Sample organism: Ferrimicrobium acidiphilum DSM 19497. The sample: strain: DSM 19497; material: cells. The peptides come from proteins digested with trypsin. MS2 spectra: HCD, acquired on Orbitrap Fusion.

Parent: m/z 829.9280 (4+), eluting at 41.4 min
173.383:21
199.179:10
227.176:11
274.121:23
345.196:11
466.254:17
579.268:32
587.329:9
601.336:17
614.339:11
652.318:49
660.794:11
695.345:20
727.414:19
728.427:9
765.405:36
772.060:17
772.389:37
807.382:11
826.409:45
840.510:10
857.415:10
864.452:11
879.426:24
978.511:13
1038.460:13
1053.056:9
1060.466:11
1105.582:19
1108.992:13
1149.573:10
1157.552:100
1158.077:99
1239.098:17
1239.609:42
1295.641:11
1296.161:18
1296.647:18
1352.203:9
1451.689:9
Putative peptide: MAAVGALLLYPDNTVQHC(+57.02)GITLNVIGEPGHR (prob. 0.90)
Mods: carbamidomethylation on C18
Elemental formula: C145H234N42O43S2
Error: -0.8 ppm
Intensity explained: 56%
Cleavages seen: 10 of 30
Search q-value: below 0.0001
Protein: Hyaluronan synthase (hyaD2, A0A0D8FWF3)
Residues: 527-557
Organism: Ferrimicrobium acidiphilum
Observed mass: 3315.683 Da
Residues the ladder does not order: M1-A3, V4-L7, P11-L22, G26-E27, P28-R31
Ion assignments:
173.383:21 "unknown"
199.179:10 "LL-CO internal"
227.176:11 "LL internal"
274.121:23 "b3+"
345.196:11 "unknown"
466.254:17 "y4+"
579.268:32 "unknown"
587.329:9 "unknown"
601.336:17 "unknown"
614.339:11 "b7+"
652.318:49 "y6+"
660.794:11 "unknown"
695.345:20 "unknown"
727.414:19 "b8+"
728.427:9 "unknown"
765.405:36 "y7+"
772.060:17 "y21+++"
772.389:37 "y21+++ isotope"
807.382:11 "unknown"
826.409:45 "y22+++"
840.510:10 "b9+"
857.415:10 "unknown"
864.452:11 "y8+"
879.426:24 "unknown"
978.511:13 "y9+"
1038.460:13 "unknown"
1053.056:9 "unknown"
1060.466:11 "unknown"
1105.582:19 "unknown"
1108.992:13 "unknown"
1149.573:10 "unknown"
1157.552:100 "y21++"
1158.077:99 "unknown"
1239.098:17 "y22++"
1239.609:42 "y22++ isotope"
1295.641:11 "y23++"
1296.161:18 "unknown"
1296.647:18 "unknown"
1352.203:9 "y24++"
1451.689:9 "unknown"